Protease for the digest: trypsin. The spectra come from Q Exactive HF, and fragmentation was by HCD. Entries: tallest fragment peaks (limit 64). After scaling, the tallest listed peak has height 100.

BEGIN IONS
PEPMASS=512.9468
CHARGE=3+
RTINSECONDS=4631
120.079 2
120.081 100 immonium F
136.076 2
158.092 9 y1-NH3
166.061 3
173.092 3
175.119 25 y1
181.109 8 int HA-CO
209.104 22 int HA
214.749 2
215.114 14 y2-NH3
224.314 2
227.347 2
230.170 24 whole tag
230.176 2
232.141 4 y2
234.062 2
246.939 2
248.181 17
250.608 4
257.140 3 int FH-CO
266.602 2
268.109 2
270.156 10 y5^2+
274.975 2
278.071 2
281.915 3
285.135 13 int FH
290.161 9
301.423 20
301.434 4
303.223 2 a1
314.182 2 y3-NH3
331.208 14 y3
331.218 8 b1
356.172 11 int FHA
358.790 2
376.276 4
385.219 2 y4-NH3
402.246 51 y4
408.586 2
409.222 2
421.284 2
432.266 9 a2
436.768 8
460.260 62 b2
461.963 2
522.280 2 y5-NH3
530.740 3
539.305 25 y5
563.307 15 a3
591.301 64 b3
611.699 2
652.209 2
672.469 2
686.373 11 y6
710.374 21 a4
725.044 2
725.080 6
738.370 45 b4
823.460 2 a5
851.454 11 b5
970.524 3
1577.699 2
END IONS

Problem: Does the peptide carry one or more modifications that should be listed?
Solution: Yes. Reportable: a TMT 6/10/11-plex tag on the N-terminus.

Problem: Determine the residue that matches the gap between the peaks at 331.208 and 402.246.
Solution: Gap 71.038: alanine (A), residue mass 71.037.

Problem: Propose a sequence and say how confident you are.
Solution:
1. [+229.1629]-TEMFLFHAVGR (99%)

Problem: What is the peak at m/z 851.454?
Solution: Identity of m/z 851.454: b5 - the first 5 residues (TEMFL), charge 1+.

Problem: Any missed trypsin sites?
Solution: No missed cleavages.

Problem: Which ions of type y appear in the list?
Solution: y1, y2, y3, y4, y5 and y6.